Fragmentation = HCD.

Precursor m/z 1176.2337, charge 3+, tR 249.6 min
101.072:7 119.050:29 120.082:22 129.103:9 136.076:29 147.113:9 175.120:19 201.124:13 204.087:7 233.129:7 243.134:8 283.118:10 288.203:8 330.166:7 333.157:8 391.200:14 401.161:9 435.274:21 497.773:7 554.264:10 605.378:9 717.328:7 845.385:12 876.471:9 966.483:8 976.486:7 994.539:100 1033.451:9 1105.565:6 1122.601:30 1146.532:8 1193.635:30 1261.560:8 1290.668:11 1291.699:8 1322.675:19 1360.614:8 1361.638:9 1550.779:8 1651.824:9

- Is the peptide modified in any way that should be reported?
  No.

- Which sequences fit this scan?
  YLNYYQGMLDVADESLTDLEAQPYEAVFLR
Conf.: near certain

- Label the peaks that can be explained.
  {"101.072": "imm Q", "120.082": "imm F", "136.076": "imm Y", "175.120": "y(1)", "201.124": "internal SL", "243.134": "internal LE", "288.203": "y(2)", "330.166": "internal ESL", "391.200": "b(3)", "435.274": "y(3)", "497.773": "y(8)^2+", "554.264": "b(4)", "605.378": "y(5)", "717.328": "b(5)", "845.385": "b(6)", "994.539": "y(8)", "1033.451": "b(8)", "1105.565": "y(9)-NH3", "1122.601": "y(9)", "1146.532": "b(9)", "1193.635": "y(10)", "1261.560": "b(10)", "1322.675": "y(11)", "1360.614": "b(11)", "1550.779": "y(13)", "1651.824": "y(14)"}

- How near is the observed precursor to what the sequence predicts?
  +4.0 ppm, based on a calculated m/z of 1176.2289.

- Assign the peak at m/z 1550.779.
  m/z 1550.779, ion y(13), the last 13 residues (DLEAQPYEAVFLR), charge 1+.